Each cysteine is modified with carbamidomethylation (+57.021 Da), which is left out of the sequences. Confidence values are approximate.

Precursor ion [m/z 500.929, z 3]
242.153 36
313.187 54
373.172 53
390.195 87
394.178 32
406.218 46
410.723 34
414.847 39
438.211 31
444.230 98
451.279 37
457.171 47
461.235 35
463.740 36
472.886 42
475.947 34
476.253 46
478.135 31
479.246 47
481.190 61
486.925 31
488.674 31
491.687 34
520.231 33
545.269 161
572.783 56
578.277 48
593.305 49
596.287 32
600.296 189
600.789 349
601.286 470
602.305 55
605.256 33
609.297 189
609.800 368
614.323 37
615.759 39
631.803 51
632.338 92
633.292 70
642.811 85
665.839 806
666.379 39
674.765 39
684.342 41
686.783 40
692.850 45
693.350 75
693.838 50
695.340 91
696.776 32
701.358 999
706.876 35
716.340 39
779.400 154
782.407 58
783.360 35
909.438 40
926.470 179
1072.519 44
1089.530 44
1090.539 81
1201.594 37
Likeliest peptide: VALQYFFNKNEK (prob. 0.99)
Calculated monoisotopic mass: 1499.7773 Da; Cleavages seen: 8 of 11; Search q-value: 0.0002; Observed mass: 1499.765 Da; Stretches of unproven order: N8-K9, N10-K12
Ion assignments: 313.187 int ALQ | 373.172 y3-NH3+ | 390.195 y3+ | 444.230 y10+++ | 463.740 y7++ | 545.269 y8++ | 600.296 y9-H2O++ | 600.789 y9-NH3++ | 601.286 y9-NH3++ isotope | 609.297 y9++ | 614.323 y5-H2O+ | 632.338 y5+ | 665.839 y10++ | 692.850 y11-NH3++ | 693.350 y11-NH3++ isotope | 701.358 y11++ | 779.400 y6+ | 909.438 y7-NH3+ | 926.470 y7+ | 1089.530 y8+

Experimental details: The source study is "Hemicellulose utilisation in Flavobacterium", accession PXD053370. The biological material was derived from Flavobacterium sp. F52. Cleaved with trypsin. Spectrometer: Orbitrap Fusion.